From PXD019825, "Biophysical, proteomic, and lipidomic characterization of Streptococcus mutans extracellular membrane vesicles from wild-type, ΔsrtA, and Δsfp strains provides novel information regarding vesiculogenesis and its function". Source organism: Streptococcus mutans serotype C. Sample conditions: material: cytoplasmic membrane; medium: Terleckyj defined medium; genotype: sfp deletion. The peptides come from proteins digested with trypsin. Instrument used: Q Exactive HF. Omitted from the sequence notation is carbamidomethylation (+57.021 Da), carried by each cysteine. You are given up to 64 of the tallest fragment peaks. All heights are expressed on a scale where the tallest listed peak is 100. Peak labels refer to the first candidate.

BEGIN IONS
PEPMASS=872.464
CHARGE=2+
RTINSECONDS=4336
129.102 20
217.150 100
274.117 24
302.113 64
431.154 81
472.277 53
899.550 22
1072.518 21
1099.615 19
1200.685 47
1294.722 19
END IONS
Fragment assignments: 472.277 [y(4)]; 899.550 [y(8)]; 1099.615 [y(10)]; 1200.685 [y(11)]; 302.113 [b(2)]; 431.154 [b(3)]; 129.102 [y(1)-H2O]; 274.117 [a(2)]
Proposed sequence: DWEITAEVVTKPEVK
How sure: good
Molecular formula: C79H126N18O26; Cleavages seen: 6 of 14; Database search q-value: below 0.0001; From protein: Trigger factor (tig, Q8CWZ6); Residues: 103-117; Organism: Streptococcus mutans; Measured neutral mass: 1742.913 Da; Stretches of unproven order: D1-W2, A6-E7, V8-K11, P12-K15